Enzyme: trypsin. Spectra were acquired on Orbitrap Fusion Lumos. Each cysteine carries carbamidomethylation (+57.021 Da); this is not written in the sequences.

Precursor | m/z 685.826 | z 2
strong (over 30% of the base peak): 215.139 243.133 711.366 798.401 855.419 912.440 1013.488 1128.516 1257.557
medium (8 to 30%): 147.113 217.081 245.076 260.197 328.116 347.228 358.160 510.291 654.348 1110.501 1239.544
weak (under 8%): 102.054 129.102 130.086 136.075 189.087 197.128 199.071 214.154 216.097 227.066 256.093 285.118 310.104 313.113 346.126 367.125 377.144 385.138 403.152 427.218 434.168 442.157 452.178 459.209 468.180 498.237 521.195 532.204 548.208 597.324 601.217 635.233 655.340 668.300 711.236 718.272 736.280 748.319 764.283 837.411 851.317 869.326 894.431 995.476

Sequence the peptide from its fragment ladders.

For the precursor at m/z 685.826 in charge state 2+, the neutral mass is 1369.637 Da.

The y series goes from the C-terminus, and its starting value is water plus a proton (19.018):
y1 147.113: +128.095 = K
y2 260.197: +113.084 = L/I
y3 347.228: +87.031 = S
y4 510.291: +163.063 = Y
y5 597.324: +87.033 = S
y6 654.348: +57.024 = G
y7 711.366: +57.018 = G
y8 798.401: +87.035 = S
y9 855.419: +57.018 = G
y10 912.440: +57.021 = G
y11 1013.488: +101.048 = T
y12 1128.516: +115.028 = D
y13 1257.557: +129.041 = E
Going from the last y ion to the whole peptide (MH+): 113.09 = L/I

b-ion ladder, read starting at the N-terminus, from a single proton (1.007):
b2 243.133: +242.126 = maybe E + L/I, or K + N; order not shown
b3 358.160: +115.027 = D
b4 459.209: +101.049 = T

The spectrum matches IEDTGGSGGSYSIK, whose calculated mass is 1369.636 Da. Caveat: nothing in these steps tells L from I.

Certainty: 99%
Labelled peaks: {"102.054": "immonium E", "129.102": "y1-18", "130.086": "y1-17", "136.075": "immonium Y", "147.113": "y1", "189.087": "internal-DT-28", "199.071": "internal-DT-18", "215.139": "a2", "216.097": "internal-TGG", "217.081": "internal-DT", "227.066": "internal-ED-18", "243.133": "b2", "245.076": "internal-ED", "260.197": "y2", "328.116": "internal-EDT-18", "346.126": "internal-EDT", "347.228": "y3", "358.160": "b3", "459.209": "b4", "498.237": "y11-18^2+", "510.291": "y4", "597.324": "y5", "654.348": "y6", "711.366": "y7", "798.401": "y8", "837.411": "y9-18", "855.419": "y9", "894.431": "y10-18", "912.440": "y10", "995.476": "y11-18", "1013.488": "y11", "1110.501": "y12-18", "1128.516": "y12", "1239.544": "y13-18", "1257.557": "y13"}